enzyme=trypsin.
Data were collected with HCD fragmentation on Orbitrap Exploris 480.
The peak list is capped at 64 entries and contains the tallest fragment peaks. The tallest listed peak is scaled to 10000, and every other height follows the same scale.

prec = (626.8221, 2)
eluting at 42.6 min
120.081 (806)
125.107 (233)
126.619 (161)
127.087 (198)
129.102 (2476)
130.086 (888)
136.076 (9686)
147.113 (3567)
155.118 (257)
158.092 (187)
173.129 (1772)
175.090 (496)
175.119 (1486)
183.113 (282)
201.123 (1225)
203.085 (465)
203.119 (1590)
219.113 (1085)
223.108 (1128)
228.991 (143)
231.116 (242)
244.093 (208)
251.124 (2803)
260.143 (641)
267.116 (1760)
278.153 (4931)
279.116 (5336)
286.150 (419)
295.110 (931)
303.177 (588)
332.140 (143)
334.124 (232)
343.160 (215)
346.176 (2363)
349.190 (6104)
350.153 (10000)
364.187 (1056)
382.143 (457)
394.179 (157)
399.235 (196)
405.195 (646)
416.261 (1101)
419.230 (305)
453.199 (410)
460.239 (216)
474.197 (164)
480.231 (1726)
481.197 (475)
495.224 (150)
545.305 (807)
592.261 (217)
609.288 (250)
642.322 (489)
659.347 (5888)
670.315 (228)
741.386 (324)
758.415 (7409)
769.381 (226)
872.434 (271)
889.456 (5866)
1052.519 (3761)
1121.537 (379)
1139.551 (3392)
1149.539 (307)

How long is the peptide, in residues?
Length: 10 residues.

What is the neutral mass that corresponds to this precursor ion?
1251.630 Da; that is (m/z − 1.00728) times 2.

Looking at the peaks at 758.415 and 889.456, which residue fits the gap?
A gap of 131.041 fits methionine (M), residue mass 131.040.

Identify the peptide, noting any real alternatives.
LSYMVNELQR (confidence 0.99)

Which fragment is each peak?
imm. Y	136.08
y1-NH3	158.09
a2	173.13
y1	175.12
b2-H2O	183.11
b2	201.12
MV internal	231.12
NE internal	244.09
YM-CO internal	267.12
y2-NH3	286.15
YM internal	295.11
y2	303.18
VNE internal	343.16
b3-H2O	346.18
b3	364.19
SYM internal	382.14
YMV internal	394.18
y3-NH3	399.24
y3	416.26
b4	495.22
y4	545.31
y5-NH3	642.32
y5	659.35
y6-NH3	741.39
y6	758.42
y7-NH3	872.43
y7	889.46
y8	1052.52
y9-H2O	1121.54
y9	1139.55

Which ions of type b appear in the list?
b2, b3 and b4.

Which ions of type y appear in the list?
y1, y2, y3, y4, y5, y6, y7, y8 and y9.